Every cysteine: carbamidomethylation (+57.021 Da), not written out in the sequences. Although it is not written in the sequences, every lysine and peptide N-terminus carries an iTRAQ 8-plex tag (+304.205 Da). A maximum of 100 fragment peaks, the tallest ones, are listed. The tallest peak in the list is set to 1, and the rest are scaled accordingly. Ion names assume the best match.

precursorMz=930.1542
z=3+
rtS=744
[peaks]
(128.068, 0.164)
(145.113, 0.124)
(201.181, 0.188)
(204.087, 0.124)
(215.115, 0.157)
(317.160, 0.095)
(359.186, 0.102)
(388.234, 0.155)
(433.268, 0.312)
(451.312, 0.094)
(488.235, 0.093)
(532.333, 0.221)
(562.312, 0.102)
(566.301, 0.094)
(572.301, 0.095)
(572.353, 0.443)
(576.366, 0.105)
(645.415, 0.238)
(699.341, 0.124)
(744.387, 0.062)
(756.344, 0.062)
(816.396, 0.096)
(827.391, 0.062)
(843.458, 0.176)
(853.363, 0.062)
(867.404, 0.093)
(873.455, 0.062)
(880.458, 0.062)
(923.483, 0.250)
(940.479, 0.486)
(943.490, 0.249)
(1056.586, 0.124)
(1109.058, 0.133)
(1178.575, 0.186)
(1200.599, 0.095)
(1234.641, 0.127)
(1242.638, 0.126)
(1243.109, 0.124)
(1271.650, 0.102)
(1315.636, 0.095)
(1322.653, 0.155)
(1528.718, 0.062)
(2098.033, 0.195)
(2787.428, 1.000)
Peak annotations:
m/z 388.234: y4
m/z 572.353: y6 +AI
m/z 744.387: y8 +GD
m/z 943.490: y10 +AQ
m/z 1056.586: y11 +L
m/z 1271.650: y13 +SQ
m/z 2098.033: y21
m/z 1178.575: y23^2 +EE
m/z 433.268: b1 +Q
m/z 562.312: b2 +E
m/z 923.483: b14^2
m/z 1109.058: b18^2
m/z 215.115: y2-NH3
m/z 1200.599: b8-NH3
Shortlist: {"QEESEGRPTQASQLAQGDAIGVGR": "90%"}
Modified residues: only the fixed ones
Formula: C107[13C]7H190N37[15N]O43
Calculated mass: 2787.4054 Da
Precursor mass error: +12.7 ppm
Explained intensity: 35%
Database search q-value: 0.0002
Residues the ladder does not order: S4-A11, S12-Q13, A15-Q16, G17-D18, A19-I20, G21-R24

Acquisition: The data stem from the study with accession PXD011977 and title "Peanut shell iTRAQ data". The sample analysed here came from Arachis hypogaea. Sample details: run type: fraction series; material: shell; extract: high-pH reversed-phase peptide fraction; itraq channels: mixed treatment conditions. Protease: trypsin. Note that the instrument was TripleTOF 5600.